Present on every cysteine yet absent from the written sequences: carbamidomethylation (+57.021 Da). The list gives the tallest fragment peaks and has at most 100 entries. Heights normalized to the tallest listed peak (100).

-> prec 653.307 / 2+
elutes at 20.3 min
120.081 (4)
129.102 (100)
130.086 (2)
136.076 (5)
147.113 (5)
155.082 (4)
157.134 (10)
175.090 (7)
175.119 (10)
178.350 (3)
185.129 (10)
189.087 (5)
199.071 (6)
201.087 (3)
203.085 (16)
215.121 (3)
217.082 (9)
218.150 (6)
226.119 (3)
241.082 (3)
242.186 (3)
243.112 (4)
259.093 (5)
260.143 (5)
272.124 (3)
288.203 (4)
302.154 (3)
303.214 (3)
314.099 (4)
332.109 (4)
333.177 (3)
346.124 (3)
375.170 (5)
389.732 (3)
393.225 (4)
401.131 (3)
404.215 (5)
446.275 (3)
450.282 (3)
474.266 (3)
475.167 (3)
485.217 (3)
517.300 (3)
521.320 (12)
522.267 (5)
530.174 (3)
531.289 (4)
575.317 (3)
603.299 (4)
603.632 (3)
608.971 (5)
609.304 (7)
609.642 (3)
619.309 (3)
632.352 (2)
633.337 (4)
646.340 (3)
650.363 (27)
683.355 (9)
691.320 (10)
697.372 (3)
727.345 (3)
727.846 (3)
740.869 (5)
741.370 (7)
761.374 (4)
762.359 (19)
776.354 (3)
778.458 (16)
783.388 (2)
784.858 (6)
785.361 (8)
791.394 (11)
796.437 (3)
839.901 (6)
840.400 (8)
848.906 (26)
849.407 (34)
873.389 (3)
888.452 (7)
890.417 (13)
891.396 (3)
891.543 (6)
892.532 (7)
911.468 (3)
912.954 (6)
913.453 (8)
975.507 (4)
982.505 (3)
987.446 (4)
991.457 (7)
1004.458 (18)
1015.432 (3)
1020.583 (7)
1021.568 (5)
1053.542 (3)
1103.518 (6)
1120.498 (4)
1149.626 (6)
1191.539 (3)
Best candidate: MAVNQACNELR (firm)
Theoretical neutral mass: 1304.5965 Da | Matched intensity: 16% | Cleavages seen: 8 of 10
Peak identities: {"175.090": "a2", "175.119": "y1", "203.085": "b2", "288.203": "y2", "302.154": "b3", "531.289": "y4", "691.320": "y5", "762.359": "y6", "873.389": "y7-NH3", "890.417": "y7", "1004.458": "y8", "1103.518": "y9"}

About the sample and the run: The biological material was derived from Arabidopsis thaliana. Enzyme used for proteolysis: trypsin. Peptides were fragmented with HCD and the spectra were recorded on Orbitrap Fusion Lumos.